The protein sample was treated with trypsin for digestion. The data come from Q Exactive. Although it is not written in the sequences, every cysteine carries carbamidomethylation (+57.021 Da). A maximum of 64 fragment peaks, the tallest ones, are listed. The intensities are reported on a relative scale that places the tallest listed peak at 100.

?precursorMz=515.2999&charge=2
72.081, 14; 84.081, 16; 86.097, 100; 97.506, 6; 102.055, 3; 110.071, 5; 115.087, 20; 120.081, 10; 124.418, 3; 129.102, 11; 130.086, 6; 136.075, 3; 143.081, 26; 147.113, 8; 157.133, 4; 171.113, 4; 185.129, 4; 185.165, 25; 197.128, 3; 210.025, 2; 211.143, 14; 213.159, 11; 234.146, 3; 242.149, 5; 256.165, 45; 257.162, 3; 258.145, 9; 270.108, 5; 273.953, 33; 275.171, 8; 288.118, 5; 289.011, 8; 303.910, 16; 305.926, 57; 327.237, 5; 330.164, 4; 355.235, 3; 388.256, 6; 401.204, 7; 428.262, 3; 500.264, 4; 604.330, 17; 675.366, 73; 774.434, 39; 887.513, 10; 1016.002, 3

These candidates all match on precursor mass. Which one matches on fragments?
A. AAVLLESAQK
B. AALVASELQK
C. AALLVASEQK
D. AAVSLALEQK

Result: B, AALVASELQK. The counts of b and y ions that match are 7 for A, 10 for B, 6 for C and 5 for D.

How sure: high, 99%
Peaks accounted for: 86.10 (imm L/I) | 675.37 (y6) | 256.17 (b3) | 774.43 (y7) | 143.08 (b2) | 185.17 (LV-CO internal) | 115.09 (a2) | 604.33 (y5) | 84.08 (imm K-NH3) | 72.08 (imm V) | 129.10 (y1-H2O) | 213.16 (LV internal) | 887.51 (y8) | 258.15 (y2-NH3) | 147.11 (y1) | 275.17 (y2) | 401.20 (ASEL internal) | 388.26 (y3) | 130.09 (y1-NH3) | 288.12 (ASE internal) | 270.11 (ASE-H2O internal) | 242.15 (LQ internal) | 327.24 (a4) | 171.11 (VA internal) | 157.13 (AL-CO internal) | 185.13 (AL internal) | 330.16 (SEL internal) | 355.24 (b4) | 257.16 (y2-H2O) | 102.06 (imm E)